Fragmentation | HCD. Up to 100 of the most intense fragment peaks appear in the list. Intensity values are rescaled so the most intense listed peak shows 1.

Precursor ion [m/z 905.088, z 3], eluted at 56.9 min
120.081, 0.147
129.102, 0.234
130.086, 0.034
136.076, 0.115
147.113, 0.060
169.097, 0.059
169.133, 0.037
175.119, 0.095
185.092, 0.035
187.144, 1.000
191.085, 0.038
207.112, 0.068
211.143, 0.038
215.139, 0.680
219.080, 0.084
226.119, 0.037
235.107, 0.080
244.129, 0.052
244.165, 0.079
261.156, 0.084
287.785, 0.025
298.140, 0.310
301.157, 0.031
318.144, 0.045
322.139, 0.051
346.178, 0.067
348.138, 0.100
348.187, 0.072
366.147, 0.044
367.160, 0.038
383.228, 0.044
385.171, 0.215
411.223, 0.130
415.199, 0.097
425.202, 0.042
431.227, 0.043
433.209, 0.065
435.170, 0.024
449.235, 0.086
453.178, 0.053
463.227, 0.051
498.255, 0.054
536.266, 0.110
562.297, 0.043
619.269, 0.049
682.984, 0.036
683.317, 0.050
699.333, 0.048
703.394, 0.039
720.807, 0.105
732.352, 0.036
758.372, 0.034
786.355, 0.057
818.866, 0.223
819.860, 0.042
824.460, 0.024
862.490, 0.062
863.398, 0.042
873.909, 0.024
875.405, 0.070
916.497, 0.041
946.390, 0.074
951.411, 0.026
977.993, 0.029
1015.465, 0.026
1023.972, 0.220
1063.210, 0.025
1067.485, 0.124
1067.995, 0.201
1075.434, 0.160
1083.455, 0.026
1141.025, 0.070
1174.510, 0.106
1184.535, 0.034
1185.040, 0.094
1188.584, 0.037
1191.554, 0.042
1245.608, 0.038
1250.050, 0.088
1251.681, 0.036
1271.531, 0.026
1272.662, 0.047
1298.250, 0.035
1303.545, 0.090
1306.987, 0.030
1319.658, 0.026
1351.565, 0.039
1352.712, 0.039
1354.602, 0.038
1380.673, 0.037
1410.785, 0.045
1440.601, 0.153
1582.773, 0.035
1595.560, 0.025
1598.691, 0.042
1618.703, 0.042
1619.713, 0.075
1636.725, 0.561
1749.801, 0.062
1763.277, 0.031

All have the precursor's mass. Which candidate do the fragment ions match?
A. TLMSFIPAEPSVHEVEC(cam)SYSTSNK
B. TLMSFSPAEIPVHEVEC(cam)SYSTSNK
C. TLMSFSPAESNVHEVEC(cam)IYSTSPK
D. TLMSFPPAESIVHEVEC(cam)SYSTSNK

Candidate B.

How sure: near certain, 99%
Assignments:
147.113 → y1
261.156 → y2
348.187 → y3
449.235 → y4
536.266 → y5
699.333 → y6
786.355 → y7
946.390 → y8
1075.434 → y9
1174.510 → y10
1303.545 → y11
1440.601 → y12
720.807 → y12²⁺
1636.725 → y14
818.866 → y14²⁺
1749.801 → y15
875.405 → y15²⁺
1023.972 → y18²⁺
1067.485 → y19²⁺
1141.025 → y20²⁺
1184.535 → y21²⁺
1250.050 → y22²⁺
215.139 → b2
346.178 → b3
433.209 → b4
129.102 → y1-H2O
130.086 → y1-NH3
244.129 → y2-NH3
431.227 → y4-H2O
385.171 → y7-NH3²⁺
1618.703 → y14-H2O
1619.713 → y14-NH3
1015.465 → y18-NH3²⁺
415.199 → b4-H2O
187.144 → a2
169.097 → internal-PA
185.092 → internal-SP
191.085 → internal-MS-CO
207.112 → internal-SF-CO
211.143 → internal-IP
219.080 → internal-MS
235.107 → internal-SF
298.140 → internal-PAE
322.139 → internal-SFS
348.138 → internal-MSF-H2O
366.147 → internal-MSF
411.223 → internal-PAEI
453.178 → internal-MSFS
463.227 → internal-PVHE
562.297 → internal-PVHEV
120.081 → imm. F
136.076 → imm. Y
1067.995 → y19²⁺ 13C
1185.040 → y21²⁺ 13C